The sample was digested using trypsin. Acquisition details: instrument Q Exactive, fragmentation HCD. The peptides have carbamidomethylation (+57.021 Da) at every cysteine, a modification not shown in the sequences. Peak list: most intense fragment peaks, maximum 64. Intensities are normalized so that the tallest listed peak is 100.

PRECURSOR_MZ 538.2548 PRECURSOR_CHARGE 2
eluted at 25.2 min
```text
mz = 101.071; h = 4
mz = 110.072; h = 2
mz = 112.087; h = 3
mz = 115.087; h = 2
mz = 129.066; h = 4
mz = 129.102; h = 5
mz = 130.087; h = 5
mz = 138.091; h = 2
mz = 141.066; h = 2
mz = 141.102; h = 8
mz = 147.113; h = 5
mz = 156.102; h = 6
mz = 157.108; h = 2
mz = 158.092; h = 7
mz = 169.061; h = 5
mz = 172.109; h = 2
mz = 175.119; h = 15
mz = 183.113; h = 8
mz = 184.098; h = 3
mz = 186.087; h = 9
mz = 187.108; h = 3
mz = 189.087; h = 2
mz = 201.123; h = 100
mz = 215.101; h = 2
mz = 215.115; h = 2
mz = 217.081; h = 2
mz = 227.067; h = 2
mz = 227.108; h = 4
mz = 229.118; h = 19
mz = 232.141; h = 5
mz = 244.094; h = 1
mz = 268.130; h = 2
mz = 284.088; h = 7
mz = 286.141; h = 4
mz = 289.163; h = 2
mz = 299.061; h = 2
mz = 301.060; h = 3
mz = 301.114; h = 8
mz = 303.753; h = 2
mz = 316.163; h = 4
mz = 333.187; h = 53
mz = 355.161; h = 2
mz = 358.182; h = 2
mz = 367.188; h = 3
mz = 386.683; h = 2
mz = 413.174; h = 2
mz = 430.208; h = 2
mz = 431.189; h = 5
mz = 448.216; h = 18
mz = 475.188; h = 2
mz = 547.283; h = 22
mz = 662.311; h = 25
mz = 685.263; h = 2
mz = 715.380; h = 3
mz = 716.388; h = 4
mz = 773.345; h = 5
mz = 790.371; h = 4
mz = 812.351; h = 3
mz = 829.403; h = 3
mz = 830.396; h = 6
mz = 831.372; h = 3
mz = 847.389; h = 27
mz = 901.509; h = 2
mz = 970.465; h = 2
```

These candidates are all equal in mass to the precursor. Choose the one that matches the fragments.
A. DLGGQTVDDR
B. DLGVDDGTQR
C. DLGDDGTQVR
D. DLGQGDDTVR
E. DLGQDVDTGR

DLGQDVDTGR (E). In terms of matched b and y ions, the counts are 5 for A, 6 for B, 5 for C, 6 for D and 10 for E.

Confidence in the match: 99%
Labelled peaks:
ion	m/z
imm(Q)	101.071
imm(R-NH3)	112.087
y1-H2O	157.108
y1-NH3	158.092
y1	175.119
int GQ	186.087
int DV-CO	187.108
int DT-CO	189.087
a2	201.123
int DV	215.101
y2-NH3	215.115
int DT	217.081
b2	229.118
y2	232.141
int QD	244.094
b3-H2O	268.130
b3	286.141
int GQD	301.114
y3-NH3	316.163
y3	333.187
y7-H2O++	386.683
y4-H2O	430.208
y4-NH3	431.189
y4	448.216
y5	547.283
y6	662.311
y7-NH3	773.345
y7	790.371
y8	847.389